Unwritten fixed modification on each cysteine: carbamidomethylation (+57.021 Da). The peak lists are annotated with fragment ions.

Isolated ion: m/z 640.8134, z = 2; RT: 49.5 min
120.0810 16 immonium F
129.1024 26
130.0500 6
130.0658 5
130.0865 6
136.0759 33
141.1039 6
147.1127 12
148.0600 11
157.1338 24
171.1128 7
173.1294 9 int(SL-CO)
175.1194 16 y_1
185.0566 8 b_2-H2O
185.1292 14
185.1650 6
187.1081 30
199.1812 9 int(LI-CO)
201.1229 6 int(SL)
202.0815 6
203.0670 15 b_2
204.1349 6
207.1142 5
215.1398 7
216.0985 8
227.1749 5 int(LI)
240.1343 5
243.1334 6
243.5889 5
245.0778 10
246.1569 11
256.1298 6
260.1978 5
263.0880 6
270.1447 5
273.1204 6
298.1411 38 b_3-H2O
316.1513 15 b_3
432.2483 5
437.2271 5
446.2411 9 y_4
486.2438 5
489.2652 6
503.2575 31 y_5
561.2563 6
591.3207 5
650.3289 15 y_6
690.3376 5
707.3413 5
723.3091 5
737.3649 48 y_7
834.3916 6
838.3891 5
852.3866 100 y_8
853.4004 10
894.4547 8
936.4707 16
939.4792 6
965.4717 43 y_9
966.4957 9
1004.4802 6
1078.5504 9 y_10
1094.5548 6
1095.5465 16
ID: DSLIN(deam)SFGPSSR
Conf.: confident
Modifications: deamidation on N5; Monoisotopic mass: 1279.6044 Da; Bonds covered: 8 of 11; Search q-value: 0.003

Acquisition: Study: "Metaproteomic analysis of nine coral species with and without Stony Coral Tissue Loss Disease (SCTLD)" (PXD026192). Sample details: organism: Diploria labyrinthiformis; material: coral nubbin (tissue with skeleton). Protease for the digest: trypsin. For these measurements the instrument was Orbitrap Fusion Lumos.